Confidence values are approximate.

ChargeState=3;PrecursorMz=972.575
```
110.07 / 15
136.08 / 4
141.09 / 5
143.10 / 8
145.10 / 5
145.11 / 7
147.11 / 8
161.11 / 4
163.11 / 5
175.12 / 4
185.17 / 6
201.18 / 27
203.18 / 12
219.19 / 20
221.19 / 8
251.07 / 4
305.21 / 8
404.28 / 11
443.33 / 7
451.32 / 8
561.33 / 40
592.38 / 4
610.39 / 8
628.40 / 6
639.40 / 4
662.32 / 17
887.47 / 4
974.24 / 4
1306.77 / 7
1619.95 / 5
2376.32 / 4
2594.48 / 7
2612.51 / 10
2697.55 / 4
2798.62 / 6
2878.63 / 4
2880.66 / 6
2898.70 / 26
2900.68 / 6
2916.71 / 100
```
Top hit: [iTRAQ8plex]-VHASLDK[iTRAQ8plex]FLASVSTVLTSK[iTRAQ8plex] [0.60]
Measured neutral mass: 2914.703 Da
Labelled peaks: imm. H = 110.07; whole tag = 305.21; b1 = 404.28; y1 = 451.32; y8-NH3^2 = 561.33; y3 = 639.40; b9 = 1619.95

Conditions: The biological source of the sample is Homo sapiens. Experimental condition: material: wound scraping; clinical group: neuropathic diabetic foot ulcer. The enzyme used for digestion was trypsin. The instrument used was Q Exactive. Processing: isotope clusters collapsed and converted to charge 1; other peaks left as measured.